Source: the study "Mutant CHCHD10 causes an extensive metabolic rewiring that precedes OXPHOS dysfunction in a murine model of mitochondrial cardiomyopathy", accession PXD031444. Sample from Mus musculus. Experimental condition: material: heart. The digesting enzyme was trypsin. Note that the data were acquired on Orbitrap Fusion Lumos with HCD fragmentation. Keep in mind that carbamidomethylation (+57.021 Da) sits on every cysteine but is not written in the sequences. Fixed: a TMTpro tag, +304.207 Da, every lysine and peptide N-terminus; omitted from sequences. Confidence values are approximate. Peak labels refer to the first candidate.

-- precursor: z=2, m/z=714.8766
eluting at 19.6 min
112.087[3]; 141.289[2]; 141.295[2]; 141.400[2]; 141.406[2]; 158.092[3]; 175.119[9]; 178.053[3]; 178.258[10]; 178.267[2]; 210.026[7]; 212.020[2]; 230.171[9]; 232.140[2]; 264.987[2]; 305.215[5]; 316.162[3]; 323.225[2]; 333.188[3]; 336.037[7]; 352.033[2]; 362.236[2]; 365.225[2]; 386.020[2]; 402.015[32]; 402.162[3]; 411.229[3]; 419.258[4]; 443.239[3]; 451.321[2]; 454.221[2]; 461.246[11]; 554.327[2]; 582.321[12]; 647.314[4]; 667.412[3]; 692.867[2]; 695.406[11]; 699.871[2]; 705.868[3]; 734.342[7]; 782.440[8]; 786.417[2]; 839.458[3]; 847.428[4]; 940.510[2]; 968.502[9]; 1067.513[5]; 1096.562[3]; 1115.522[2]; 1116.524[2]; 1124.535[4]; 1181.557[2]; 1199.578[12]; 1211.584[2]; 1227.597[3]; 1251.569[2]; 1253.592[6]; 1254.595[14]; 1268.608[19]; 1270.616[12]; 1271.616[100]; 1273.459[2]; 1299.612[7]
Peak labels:
175.119  y1
232.140  y2
333.188  y3
461.246  y4
647.314  y6
734.342  y7
847.428  y8
1067.513  y10
362.236  b1
419.258  b2
582.321  b3
695.406  b4
782.440  b5
839.458  b6
968.502  b7
1096.562  b8
158.092  y1-NH3
316.162  y3-NH3
443.239  y4-H2O
554.327  a3
667.412  a4
940.510  a7
705.868  precursor-H2O++
402.162  int(SGEQ)
112.087  imm. R-NH3
305.215  cleaved tag
Match: GGYISGEQTGR
Assignment confidence: 0.99
PTMs: only the fixed ones
Chemical formula: C54[13C]7H98N16[15N]2O21
Calculated mass: 1427.7329 Da
Explained intensity: 31%
Source protein: Peroxisomal acyl-coenzyme A oxidase 3 (Acox3, Q9EPL9)
Measured neutral mass: 1427.739 Da
Order not fixed by the main ion series: none